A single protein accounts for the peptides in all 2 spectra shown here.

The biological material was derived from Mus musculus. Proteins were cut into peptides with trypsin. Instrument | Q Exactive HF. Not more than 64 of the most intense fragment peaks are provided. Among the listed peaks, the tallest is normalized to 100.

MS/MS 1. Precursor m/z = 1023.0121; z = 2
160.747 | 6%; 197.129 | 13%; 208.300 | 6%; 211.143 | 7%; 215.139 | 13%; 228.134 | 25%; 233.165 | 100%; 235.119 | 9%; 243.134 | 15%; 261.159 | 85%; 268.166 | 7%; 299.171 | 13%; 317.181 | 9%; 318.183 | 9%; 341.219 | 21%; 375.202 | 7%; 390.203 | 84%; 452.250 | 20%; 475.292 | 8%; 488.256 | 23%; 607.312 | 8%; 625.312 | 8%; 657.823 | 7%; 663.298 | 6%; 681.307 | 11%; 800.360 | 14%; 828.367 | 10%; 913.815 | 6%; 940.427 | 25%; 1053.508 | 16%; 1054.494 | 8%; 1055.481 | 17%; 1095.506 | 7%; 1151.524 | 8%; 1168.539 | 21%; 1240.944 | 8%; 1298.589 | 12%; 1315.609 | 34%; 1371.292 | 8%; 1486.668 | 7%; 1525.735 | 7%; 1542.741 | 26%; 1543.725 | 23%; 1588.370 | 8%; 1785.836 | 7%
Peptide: FLEIGK[+42.0106]FDLSNNHPLGMA
Conf.: high, 99%
Not ruled out: none
Assigned peaks: int. PL 211.143, int. LE-CO 215.139, int. GK[+42.0106] 228.134, a2+ 233.165, int. HP 235.119, int. LE 243.134, b2+ 261.159, int. PLG 268.166, int. K[+42.0106]F 318.183, int. IGK[+42.0106] 341.219, int. GK[+42.0106]F 375.202, b3+ 390.203, y5+ 488.256, y6+ 625.312, y9+ 940.427, y10+ 1053.508, y11-NH3+ 1151.524, y11+ 1168.539, y12-NH3+ 1298.589, y12+ 1315.609, y14+ 1542.741

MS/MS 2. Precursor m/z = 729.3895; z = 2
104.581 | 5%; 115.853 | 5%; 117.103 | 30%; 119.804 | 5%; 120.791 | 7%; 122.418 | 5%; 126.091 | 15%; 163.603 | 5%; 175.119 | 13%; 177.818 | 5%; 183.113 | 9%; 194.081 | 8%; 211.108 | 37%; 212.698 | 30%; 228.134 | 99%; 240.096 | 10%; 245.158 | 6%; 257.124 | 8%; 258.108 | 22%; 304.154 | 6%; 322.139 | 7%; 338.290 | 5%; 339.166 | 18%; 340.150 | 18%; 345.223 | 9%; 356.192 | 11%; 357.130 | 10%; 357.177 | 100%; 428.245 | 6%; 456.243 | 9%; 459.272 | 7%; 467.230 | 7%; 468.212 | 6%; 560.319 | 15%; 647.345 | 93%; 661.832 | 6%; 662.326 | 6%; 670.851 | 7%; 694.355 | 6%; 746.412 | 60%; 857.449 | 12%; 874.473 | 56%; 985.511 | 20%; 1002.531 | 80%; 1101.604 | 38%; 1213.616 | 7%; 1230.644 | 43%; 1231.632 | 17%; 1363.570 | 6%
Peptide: VQEVQQVSTNK[+42.0106]R
Conf.: high, 99%
Not ruled out: none
Assigned peaks: imm. K(ac)-NH3 126.091, y1+ 175.119, b2-NH3+ 211.108, b2+ 228.134, int. QE-H2O 240.096, int. QQ 257.124, int. QE 258.108, b3-H2O+ 339.166, b3-NH3+ 340.150, y2+ 345.223, int. VQQ 356.192, b3+ 357.177, b4+ 456.243, y3+ 459.272, y4+ 560.319, y5+ 647.345, y11-H2O++ 670.851, b6-H2O+ 694.355, y6+ 746.412, y7-NH3+ 857.449, y7+ 874.473, y8-NH3+ 985.511, y8+ 1002.531, y9+ 1101.604, y10-NH3+ 1213.616, y10+ 1230.644

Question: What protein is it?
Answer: Fatty acid synthase (Fasn, P19096).